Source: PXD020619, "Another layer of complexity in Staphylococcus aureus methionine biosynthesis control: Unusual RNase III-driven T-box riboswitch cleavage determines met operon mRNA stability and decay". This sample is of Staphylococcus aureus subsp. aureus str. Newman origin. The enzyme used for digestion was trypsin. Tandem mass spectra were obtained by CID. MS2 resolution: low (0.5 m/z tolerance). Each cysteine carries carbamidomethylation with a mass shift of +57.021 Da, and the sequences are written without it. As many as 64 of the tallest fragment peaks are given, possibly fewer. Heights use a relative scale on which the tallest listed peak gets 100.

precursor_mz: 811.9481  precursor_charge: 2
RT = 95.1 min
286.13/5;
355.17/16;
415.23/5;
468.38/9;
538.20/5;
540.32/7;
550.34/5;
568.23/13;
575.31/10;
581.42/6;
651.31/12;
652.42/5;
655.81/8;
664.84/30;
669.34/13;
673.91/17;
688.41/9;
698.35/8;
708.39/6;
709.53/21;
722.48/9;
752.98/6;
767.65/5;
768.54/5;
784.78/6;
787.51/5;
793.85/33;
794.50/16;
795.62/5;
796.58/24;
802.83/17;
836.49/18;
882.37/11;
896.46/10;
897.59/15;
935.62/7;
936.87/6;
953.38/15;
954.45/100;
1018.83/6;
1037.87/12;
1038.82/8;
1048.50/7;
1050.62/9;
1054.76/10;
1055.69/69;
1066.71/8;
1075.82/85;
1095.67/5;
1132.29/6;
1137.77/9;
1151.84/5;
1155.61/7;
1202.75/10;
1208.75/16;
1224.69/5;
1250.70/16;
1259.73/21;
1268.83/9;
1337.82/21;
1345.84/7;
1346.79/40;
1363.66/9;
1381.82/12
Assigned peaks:
mz,ion
355.17,y3
468.38,y4
581.42,y5
709.53,y7
796.58,y8
897.59,y9
954.45,y10
1055.69,y11
1202.75,y12
1259.73,y13
1346.79,y14
673.91,y14^2
568.23,b5
669.34,b6
1155.61,b12
1268.83,b13
1381.82,b14
550.34,b5-18
651.31,b6-18
708.39,b7-18
896.46,b9-18
953.38,b10-18
1250.70,b13-18
540.32,a5
698.35,a7
802.83,p-18^2
Suggested sequence: YLSGFTGTSGALIISK[Label:13C(6)15N(2)]
Est. probability: 99%
Modifications: a heavy SILAC label on K16; Theoretical neutral mass: 1621.8807 Da; Precursor error: +0.6 ppm; Matched intensity: 53%; Bonds covered: 12 of 15; Measured neutral mass: 1621.882 Da; Residues whose order the peaks leave open: Y1-L2, G10-A11, S15-K16